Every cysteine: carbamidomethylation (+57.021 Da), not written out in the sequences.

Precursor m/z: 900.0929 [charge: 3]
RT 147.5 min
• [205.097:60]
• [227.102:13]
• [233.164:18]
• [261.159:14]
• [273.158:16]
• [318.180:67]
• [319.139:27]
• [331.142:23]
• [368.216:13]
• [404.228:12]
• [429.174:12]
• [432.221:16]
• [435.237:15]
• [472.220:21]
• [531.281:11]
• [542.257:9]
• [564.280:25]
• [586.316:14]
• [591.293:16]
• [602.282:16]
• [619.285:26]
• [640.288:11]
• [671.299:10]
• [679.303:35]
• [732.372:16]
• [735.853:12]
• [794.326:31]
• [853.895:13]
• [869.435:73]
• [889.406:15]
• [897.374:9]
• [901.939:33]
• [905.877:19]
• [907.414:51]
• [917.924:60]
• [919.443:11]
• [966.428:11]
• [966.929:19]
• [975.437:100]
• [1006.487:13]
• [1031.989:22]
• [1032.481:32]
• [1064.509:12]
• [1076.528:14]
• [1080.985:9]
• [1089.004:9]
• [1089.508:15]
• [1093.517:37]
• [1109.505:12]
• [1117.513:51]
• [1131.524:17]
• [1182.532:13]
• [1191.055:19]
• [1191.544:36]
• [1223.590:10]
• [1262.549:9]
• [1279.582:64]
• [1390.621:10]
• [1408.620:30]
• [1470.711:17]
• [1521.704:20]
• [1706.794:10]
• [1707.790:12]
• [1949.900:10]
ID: GFLFGNIN[+0.9840]GAGQLEGESVLDDECKK [99%]
Modified residues: deamidation on N8
Theoretical neutral mass: 2697.2592 Da
Explained intensity: 67%
Neutral mass: 2697.257 Da
Order taken from the database: G1-F2, G11-Q12, G15-E16, C23-K25
Assignments: y3 (435.237), y4 (564.280), y5 (679.303), y6 (794.326), y7 (907.414), y8 (1006.487), y9 (1093.517), y11 (1279.582), y11++ (640.288), y12 (1408.620), y13 (1521.704), y15 (1706.794), y15++ (853.895), y16++ (889.406), y17++ (917.924), y18++ (975.437), y19++ (1031.989), y20++ (1089.004), y21++ (1117.513), y22++ (1191.055), b2 (205.097), b3 (318.180), y11-NH3 (1262.549), y12-H2O (1390.621), y18-H2O++ (966.428), y18-NH3++ (966.929), y22-NH3++ (1182.532), b6-NH3 (619.285), b7-NH3 (732.372), b11-NH3 (1032.481), int(FL-CO) (233.164), int(FL) (261.159), int(FGN) (319.139), int(LFGN) (432.221), y20++ 13C (1089.508), y15 13C (1707.790)
Further peaks fit a co-eluting peptide: CGLPEIFDPPEELER, charge 2, m/z 900.93; its peaks: b3 (331.142), y7 (869.435), y9 (1131.524), y12 (1470.711)

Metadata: The analysed material came from Homo sapiens. Sample conditions: strain: K562; treatment: none (nuclear proteome); extract: nuclear extract, FASP digest; method: label-free, SAX fractionation; fraction: SAX pH 3. Fragmented using HCD.